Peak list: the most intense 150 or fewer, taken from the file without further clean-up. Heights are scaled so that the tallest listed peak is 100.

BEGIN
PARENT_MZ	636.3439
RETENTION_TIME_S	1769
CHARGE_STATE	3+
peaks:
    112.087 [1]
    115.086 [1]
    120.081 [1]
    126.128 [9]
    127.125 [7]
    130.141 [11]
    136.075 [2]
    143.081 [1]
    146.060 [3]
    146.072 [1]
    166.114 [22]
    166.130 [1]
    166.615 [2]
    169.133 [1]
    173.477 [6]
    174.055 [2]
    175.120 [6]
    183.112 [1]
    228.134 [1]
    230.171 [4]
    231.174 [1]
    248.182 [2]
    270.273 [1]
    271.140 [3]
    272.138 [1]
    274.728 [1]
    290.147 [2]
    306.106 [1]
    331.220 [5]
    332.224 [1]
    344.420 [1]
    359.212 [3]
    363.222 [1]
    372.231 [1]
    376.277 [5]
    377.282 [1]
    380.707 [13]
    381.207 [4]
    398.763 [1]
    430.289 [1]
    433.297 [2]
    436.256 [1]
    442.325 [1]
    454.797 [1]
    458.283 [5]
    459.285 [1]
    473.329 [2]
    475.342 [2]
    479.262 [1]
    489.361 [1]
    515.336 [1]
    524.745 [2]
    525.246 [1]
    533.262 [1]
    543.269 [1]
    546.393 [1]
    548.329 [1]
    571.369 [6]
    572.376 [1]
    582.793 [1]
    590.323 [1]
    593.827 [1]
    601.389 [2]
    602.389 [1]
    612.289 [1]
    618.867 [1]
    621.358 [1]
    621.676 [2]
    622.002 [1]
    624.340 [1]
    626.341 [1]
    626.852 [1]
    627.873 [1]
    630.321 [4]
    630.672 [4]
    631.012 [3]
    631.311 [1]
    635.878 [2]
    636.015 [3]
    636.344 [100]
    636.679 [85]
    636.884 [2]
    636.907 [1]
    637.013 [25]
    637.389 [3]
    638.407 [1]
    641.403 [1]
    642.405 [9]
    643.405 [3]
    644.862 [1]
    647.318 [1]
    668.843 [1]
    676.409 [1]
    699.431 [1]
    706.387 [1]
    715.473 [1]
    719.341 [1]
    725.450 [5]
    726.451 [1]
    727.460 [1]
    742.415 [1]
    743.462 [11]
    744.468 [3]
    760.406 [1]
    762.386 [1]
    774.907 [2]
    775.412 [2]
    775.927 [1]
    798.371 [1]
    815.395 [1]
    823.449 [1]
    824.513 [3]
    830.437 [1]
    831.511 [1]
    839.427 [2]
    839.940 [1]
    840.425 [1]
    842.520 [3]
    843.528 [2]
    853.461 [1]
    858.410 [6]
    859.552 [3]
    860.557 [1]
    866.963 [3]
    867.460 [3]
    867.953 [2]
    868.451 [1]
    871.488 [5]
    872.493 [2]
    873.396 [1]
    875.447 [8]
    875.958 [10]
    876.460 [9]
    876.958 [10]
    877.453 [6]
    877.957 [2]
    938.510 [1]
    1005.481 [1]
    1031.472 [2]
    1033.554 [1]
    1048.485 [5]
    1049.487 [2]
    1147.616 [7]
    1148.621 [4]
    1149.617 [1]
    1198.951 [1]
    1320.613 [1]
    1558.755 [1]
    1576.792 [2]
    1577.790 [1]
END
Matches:
* (tmt)-EVLATVW(kyn)DLSNDRR - 0.90
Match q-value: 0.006
From protein: Uncharacterized protein (CHLRE_06g260950v5, A0A2K3DMQ6)
Residues: 40-53
Taxon: Chlamydomonas reinhardtii
Measured neutral mass: 1906.010 Da
Peak labels:
p³⁺	636.344
p³⁺ iso1	636.679
p³⁺ iso2	637.013
y2²⁺	166.114
y6²⁺	380.707
b5	743.462
tag reporter	130.141
b4	642.405
tag reporter	126.128
y7	875.447
b8	1147.616
tag reporter	127.125
b3	571.369
y1	175.120
y7-NH3	858.410
b5-H2O	725.450
y2	331.220
b2	458.283
y8-NH3	1048.485
p-NH3³⁺	630.672
b8 iso1	1148.621
tag ion	230.171
y6²⁺ iso1	381.207
b1	359.212
b13²⁺	866.963
b6-H2O	824.513
b5 iso1	744.468
b6	842.520
p-NH3³⁺ iso1	631.012
b13²⁺ iso1	867.460
b4 iso1	643.405
y2²⁺ iso1	166.615
y13²⁺	774.907
y8-NH3 iso1	1049.487
y13²⁺ iso1	775.412
y8-NH3²⁺	524.745
b12	1576.792
b6 iso1	843.528
y6	760.406
b12 iso1	1577.790
b5-H2O iso1	726.451
y2 iso1	332.224
a2	430.289
y9²⁺	582.793
y8²⁺	533.262
b8 iso2	1149.617
y4-NH3²⁺	272.138
y5	647.318
y8-NH3²⁺ iso1	525.246
b3 iso1	572.376
imm(R-NH3)	112.087
y4-NH3	543.269
b5-H2O iso2	727.460
y11²⁺	668.843
b2 iso1	459.285
tag ion iso1	231.174

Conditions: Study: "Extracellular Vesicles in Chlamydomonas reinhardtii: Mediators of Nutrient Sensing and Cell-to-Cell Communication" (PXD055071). The analysed material came from Chlamydomonas reinhardtii. Experimental condition: material: extracellular vesicles from culture medium. The digestion used trypsin. Fragmentation: HCD; instrument: Orbitrap Fusion.